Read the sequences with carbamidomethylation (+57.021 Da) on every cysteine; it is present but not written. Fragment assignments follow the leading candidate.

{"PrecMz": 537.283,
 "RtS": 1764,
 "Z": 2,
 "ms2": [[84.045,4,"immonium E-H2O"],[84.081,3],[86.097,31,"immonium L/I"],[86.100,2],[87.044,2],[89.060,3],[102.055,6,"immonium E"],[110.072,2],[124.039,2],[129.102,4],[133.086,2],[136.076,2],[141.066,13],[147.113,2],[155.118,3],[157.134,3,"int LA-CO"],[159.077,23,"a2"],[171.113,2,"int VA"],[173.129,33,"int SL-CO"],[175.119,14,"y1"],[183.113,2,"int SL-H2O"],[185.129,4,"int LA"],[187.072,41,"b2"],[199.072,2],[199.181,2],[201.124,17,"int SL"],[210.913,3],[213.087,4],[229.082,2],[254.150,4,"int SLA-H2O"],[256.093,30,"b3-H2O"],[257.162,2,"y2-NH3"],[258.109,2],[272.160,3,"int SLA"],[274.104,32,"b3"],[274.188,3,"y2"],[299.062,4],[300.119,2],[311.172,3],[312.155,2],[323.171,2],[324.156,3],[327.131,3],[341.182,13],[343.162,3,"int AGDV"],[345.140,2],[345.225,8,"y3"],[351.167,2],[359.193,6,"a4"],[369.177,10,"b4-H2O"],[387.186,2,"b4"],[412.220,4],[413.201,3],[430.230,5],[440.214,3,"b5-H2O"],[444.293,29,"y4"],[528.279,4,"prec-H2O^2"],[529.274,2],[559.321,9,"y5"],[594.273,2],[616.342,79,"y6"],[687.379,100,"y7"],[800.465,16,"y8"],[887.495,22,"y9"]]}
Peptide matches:
1) GESLAGDVAVR - 99%
Mods: none; Chemical formula: C44H76N14O17; Explained intensity: 83%; Bond coverage: 9 of 10; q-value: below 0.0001; Protein's organism: Cupriavidus necator; Precursor neutral mass: 1072.551 Da; Order not fixed by the main ion series: G1-E2

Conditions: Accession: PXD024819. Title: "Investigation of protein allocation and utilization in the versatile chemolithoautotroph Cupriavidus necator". Derived from Cupriavidus necator H16. Experimental condition: strain: H16 (DSM 428); genome: GCA_000009285.2; material: whole cells; setting: chemostat steady state; medium: minimal medium, ammonium limitation (fructose carbon source); dilution rate: 0.25 per hour. Peptides were generated by digestion with trypsin. Fragmentation by HCD; spectra measured on Q Exactive HF.